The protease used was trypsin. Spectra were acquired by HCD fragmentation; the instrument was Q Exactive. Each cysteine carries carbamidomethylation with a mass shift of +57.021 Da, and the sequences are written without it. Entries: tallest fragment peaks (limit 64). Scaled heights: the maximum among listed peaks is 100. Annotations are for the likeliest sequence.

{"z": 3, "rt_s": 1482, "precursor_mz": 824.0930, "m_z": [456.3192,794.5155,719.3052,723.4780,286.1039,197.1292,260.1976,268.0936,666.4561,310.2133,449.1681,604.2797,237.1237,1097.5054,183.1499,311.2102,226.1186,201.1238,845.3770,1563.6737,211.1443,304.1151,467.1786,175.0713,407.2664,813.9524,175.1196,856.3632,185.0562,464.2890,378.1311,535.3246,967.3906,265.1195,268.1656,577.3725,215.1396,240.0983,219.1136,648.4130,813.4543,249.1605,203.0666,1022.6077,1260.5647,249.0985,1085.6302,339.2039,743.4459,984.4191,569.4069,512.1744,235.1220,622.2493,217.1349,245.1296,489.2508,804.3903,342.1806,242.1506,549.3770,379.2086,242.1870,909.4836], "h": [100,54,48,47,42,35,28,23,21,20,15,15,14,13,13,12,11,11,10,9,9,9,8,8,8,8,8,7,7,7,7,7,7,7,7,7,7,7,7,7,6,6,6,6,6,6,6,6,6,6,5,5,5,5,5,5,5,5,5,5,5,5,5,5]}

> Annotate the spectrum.
a2 175.0713 | internal PL-CO 183.1499 | b2-H2O 185.0562 | internal PV 197.1292 | b2 203.0666 | internal PL 211.1443 | internal PF-CO 217.1349 | internal AGP 226.1186 | internal TY-CO 237.1237 | internal IQ 242.1506 | y2-H2O 242.1870 | internal PF 245.1296 | y2 260.1976 | internal TY 265.1195 | internal GPL 268.1656 | b3-H2O 286.1039 | b3 304.1151 | internal LPV 310.2133 | internal IAGP 339.2039 | internal PPF 342.1806 | internal FDD 378.1311 | internal IQH 379.2086 | internal PLPV 407.2664 | b4-H2O 449.1681 | y4 456.3192 | b4 467.1786 | internal PPFF 489.2508 | y5 569.4069 | internal PPFFD 604.2797 | internal PFFDD 622.2493 | y6 666.4561 | internal PPFFDD 719.3052 | y7 723.4780 | y8 794.5155 | y15²⁺ 813.4543 | y15²⁺+i 813.9524 | b7 845.3770 | b13 1563.6737

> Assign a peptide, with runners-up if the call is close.
DSTYIQHPPFFDDIAGPLPVIK
How sure: 99%

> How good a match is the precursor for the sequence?
The expected m/z is 824.0933, making the error -0.3 ppm.

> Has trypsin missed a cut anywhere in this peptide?
Missed sites: 0.

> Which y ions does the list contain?
y2, y4, y5, y6, y7, y8 and y15.

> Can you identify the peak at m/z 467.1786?
That peak, m/z 467.1786, is b4: the first 4 residues (DSTY), charge 1+.